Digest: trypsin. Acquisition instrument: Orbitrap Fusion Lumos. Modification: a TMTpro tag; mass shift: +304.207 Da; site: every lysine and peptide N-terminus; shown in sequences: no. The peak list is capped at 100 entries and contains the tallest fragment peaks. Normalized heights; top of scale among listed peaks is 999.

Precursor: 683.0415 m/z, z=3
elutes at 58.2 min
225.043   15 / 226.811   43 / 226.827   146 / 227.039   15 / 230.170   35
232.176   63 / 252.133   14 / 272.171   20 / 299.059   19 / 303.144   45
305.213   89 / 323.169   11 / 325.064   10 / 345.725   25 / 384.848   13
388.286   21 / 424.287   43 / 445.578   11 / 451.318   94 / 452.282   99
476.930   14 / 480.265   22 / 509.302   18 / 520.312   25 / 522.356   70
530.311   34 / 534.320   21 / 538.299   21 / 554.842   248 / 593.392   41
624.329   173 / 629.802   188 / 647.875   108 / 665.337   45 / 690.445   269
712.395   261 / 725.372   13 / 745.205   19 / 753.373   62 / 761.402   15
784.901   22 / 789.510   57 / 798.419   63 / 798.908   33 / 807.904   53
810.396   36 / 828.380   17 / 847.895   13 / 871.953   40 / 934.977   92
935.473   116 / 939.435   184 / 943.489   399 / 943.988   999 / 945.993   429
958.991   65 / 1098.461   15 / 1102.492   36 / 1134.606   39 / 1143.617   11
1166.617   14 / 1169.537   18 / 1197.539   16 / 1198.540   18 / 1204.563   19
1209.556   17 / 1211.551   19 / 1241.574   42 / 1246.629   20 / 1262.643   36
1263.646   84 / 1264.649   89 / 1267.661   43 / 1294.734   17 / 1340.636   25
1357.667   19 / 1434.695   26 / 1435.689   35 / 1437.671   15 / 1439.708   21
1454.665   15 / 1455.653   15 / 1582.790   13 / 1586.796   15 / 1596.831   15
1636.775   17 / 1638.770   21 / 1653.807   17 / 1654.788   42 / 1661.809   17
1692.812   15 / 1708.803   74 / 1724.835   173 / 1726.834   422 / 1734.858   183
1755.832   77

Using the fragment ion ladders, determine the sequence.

In neutral form, the 3+ precursor at m/z 683.0415 has a mass of 2046.103 Da.

y ladder (C-terminus first), start = water + proton (19.018):
y1 451.318: +432.300 = K(+304.21)
y2 522.356: +71.038 = A
y3 593.392: +71.036 = A
y4 690.445: +97.053 = P
y5 789.510: +99.065 = V
y ion 1294.734: +505.224 = an unresolved gap
Gap between the last y ion and the whole peptide (MH+): 752.38 = an unresolved gap

Reading the b ions from the N-terminus, with a proton (1.007) as the start:
b1 452.282: +451.275 = F with the terminal +304.21
b2 509.302: +57.020 = G
b3 624.329: +115.027 = D
b4 753.373: +129.044 = E
b5 810.396: +57.023 = G
b6 939.435: +129.039 = E
b7 1102.492: +163.057 = Y
b9 1357.667: +255.175 = perhaps R + V (order unknown)

b 1102.492 plus y 789.510 differs from the neutral mass plus two protons by 156.12 = R

Match: FGDEGEYRVPAAK, calculated mass 2046.103 Da.

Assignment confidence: secure, 99%
Fragment assignments:
ion	m/z
y1	451.318
y2	522.356
y3	593.392
y4	690.445
y4(2+)	345.725
y5	789.510
y7(2+)	554.842
y9	1294.734
y9(2+)	647.875
y10(2+)	712.395
y12(2+)	798.419
b1	452.282
b2	509.302
b3	624.329
b4	753.373
b5	810.396
b6	939.435
b7	1102.492
b8(2+)	629.802
b9	1357.667
b12(2+)	798.908
y11-NH3(2+)	761.402
b8-NH3	1241.574
b9-NH3	1340.636
a1	424.287
a4	725.372
tag ion	305.213